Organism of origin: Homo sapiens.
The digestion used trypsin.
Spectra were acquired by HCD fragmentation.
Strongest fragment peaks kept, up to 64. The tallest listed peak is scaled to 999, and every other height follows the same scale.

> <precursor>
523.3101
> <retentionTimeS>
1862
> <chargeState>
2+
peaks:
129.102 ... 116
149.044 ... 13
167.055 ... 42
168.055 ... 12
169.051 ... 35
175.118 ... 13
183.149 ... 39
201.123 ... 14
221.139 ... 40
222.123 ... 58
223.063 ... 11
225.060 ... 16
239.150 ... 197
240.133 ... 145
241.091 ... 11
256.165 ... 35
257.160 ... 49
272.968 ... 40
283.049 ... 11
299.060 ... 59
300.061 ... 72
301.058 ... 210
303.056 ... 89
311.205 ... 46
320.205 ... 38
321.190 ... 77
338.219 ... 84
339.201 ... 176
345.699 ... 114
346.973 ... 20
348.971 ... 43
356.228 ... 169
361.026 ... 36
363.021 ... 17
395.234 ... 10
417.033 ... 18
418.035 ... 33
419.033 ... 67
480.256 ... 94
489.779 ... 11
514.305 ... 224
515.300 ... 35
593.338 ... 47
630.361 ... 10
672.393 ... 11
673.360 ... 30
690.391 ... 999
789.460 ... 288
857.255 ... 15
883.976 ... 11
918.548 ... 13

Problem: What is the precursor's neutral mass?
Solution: 1044.606 Da, the result of (m/z minus 1.00728) times 2.

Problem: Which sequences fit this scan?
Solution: QKVPLGTFR
How sure: 99%

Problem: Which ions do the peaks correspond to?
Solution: 175.118 is y1+, 239.150 is b2-H2O+, 240.133 is b2-NH3+, 257.160 is b2+, 338.219 is b3-H2O+, 339.201 is b3-NH3+, 345.699 is y6++, 356.228 is b3+, 395.234 is y7++, 480.256 is y4+, 514.305 is precursor-H2O++, 593.338 is y5+, 673.360 is y6-NH3+, 690.391 is y6+, 789.460 is y7+

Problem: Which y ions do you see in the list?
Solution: y1, y4, y5, y6 and y7.

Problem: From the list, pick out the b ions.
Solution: b2 and b3.

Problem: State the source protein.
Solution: ATPase MORC2 (MORC2, Q9Y6X9), residues 543 to 551.